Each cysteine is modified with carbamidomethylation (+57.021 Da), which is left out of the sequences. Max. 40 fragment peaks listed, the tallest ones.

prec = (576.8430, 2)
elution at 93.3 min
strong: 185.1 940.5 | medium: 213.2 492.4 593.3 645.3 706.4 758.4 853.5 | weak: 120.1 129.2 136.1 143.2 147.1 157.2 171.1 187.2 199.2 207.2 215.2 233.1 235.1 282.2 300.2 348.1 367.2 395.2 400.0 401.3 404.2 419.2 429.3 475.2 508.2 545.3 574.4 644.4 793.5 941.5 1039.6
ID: LVSFITGLRF (very high, 99%)
Modified residues: none
Chemical formula: C56H89N13O13
Mass error: +1.0 ppm
Share of listed intensity explained: 74%
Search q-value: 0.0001
Observed mass: 1151.671 Da
Order not shown by the fragments: G7-F10
What each peak is:
m/z 120.1: imm F
m/z 185.1: a(2)
m/z 213.2: b(2)
m/z 282.2: b(3)-H2O
m/z 300.2: b(3)
m/z 419.2: a(4)
m/z 429.3: b(4)-H2O
m/z 475.2: y(4)-NH3
m/z 492.4: y(4)
m/z 593.3: y(5)
m/z 644.4: b(6)-NH3
m/z 706.4: y(6)
m/z 853.5: y(7)
m/z 940.5: y(8)
m/z 941.5: y(8)+i
m/z 1039.6: y(9)

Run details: The sample material stems from Salmonella phage SPN3US. Sample conditions: material: cells; medium: M9CA medium with glucose. Proteolytic enzyme: trypsin. The instrument in this experiment was Orbitrap Fusion Lumos. Fragment masses are of low resolution, good to about 0.5 m/z.